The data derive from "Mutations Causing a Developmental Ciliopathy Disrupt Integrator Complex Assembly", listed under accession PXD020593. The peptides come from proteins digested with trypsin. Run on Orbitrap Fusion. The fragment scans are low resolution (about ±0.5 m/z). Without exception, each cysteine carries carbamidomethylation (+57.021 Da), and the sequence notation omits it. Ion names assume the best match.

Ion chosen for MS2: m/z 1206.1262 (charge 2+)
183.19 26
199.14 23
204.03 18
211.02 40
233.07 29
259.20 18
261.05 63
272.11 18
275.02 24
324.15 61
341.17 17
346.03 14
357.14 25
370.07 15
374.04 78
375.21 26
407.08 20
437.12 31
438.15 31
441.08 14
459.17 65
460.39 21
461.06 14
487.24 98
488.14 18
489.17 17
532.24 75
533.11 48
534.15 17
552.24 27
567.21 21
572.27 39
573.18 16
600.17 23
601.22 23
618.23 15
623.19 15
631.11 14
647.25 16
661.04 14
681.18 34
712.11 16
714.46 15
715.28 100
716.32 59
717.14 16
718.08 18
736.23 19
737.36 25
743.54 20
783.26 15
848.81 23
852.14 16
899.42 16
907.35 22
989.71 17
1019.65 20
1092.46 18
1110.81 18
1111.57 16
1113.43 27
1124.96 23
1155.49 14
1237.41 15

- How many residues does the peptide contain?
  Number of residues: 22.

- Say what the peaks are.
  [(204.03, "y2 +GK"), (275.02, "y3 +A"), (438.15, "y4 +Y"), (567.21, "y5 +E"), (681.18, "y6 +N"), (907.35, "y8 +LL"), (848.81, "y16²⁺"), (1019.65, "y19²⁺ +IID"), (261.05, "b2 +YP"), (374.04, "b3 +L"), (487.24, "b4 +I"), (600.17, "b5 +I"), (715.28, "b6 +D"), (899.42, "b8 +PS"), (233.07, "a2"), (346.03, "a3"), (459.17, "a4"), (572.27, "a5"), (1155.49, "y10 or b11"), (375.21, "b3 13C"), (488.14, "b4 13C"), (716.32, "b6 13C")]

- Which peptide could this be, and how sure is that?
  * YPLIIDPSGQATTFLLNEYAGK (secure)

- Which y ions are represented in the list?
  y2, y3, y4, y5, y6, y8, y16 and y19.